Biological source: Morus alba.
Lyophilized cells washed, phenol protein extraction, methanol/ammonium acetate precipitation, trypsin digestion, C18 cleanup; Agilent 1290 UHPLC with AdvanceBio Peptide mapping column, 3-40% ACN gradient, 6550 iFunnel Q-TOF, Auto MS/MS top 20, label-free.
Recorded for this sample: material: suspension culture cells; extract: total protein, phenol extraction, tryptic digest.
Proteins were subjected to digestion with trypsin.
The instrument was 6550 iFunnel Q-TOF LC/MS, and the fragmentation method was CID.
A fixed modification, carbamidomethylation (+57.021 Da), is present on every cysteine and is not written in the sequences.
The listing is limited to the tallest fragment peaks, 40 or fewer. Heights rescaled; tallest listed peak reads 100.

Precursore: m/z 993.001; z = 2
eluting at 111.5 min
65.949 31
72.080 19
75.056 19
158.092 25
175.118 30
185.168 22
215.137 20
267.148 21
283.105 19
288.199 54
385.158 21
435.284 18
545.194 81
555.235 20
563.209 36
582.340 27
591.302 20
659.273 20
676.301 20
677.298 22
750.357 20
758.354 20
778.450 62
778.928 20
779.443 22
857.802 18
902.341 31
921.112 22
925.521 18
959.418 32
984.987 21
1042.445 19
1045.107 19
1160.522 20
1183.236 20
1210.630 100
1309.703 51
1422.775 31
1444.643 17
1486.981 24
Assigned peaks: {"1210.63": "y10", "545.19": "b5-H2O", "778.45": "y6", "288.20": "y2", "1309.70": "y11", "563.21": "b5", "1422.78": "y12", "175.12": "y1", "582.34": "y4", "158.09": "y1-NH3", "659.27": "b6-NH3", "676.30": "b6", "1042.45": "b10-H2O", "283.11": "b3-H2O", "72.08": "immonium V", "925.52": "y7"}
Rank 1: EGNFDIVGNNFPVFFIR
Chance of being right: 0.65
Close rivals: EGNFDLVGNNFPVFFIR (prob. 0.30)
Observed mass: 1983.987 Da